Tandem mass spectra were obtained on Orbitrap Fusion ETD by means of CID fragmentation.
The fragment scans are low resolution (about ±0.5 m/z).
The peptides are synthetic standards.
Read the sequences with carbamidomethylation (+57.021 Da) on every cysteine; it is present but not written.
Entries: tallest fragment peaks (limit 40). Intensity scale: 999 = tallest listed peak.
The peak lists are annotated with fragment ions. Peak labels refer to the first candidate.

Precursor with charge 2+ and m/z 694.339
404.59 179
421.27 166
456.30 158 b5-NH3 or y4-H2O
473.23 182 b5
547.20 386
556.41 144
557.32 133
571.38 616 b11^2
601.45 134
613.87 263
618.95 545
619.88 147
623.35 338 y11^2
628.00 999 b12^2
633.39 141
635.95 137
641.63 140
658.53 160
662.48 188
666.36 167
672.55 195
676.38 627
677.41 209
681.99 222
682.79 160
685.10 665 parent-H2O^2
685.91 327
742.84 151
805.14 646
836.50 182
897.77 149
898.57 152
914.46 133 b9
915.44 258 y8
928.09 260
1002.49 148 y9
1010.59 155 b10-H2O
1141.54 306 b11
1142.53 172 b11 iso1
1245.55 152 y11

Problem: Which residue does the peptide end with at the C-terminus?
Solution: Aspartate [D].

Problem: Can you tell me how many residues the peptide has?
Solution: It contains 13 residues.

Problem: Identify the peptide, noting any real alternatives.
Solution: AADKSPESQNLID
Confidence in the match: very strong

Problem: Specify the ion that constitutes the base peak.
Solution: m/z: 628.00 | Ion: b12^2 | Description: the first 12 residues (AADKSPESQNLI), charge 2+